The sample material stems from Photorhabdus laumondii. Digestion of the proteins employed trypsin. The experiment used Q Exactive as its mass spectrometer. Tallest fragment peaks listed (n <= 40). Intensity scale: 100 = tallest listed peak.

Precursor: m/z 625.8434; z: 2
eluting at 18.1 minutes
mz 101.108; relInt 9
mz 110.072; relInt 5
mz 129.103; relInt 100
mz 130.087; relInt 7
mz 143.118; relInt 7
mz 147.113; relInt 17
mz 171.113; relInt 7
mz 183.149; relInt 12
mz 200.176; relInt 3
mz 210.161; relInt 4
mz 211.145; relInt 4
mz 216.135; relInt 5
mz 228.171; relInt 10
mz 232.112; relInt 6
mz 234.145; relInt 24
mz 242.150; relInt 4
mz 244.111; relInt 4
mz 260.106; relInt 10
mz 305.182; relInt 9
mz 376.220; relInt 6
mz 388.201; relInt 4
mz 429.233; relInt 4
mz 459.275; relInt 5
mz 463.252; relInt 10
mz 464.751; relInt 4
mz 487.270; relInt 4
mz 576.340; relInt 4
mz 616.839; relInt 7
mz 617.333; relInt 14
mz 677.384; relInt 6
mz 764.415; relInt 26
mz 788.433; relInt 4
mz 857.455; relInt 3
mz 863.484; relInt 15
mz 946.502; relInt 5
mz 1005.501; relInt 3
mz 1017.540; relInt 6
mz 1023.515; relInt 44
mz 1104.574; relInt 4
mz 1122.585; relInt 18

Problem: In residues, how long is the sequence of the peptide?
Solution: 12 residues.

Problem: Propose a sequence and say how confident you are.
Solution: KVC[Carbamidomethyl]VSTLSAASK
Reliability: 0.99

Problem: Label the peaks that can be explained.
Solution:
y1 147.11
y2 234.15
y3 305.18
y4 376.22
y5 463.25
y6 576.34
y7 677.38
y8 764.42
y9 863.48
y10 1023.52
y11 1122.59
b2 228.17
b3 388.20
b4 487.27
b7 788.43
b9 946.50
b10 1017.54
b11 1104.57
y1-H2O 129.10
y1-NH3 130.09
y2-H2O 216.14
y10-H2O 1005.50
b2-H2O 210.16
b2-NH3 211.15
b8-H2O 857.46
b8-H2O++ 429.23
b9-H2O++ 464.75
a1 101.11
a2 200.18
a4 459.28
p-H2O++ 616.84
p-NH3++ 617.33
VC[Carbamidomethyl]-CO internal 232.11
VC[Carbamidomethyl] internal 260.11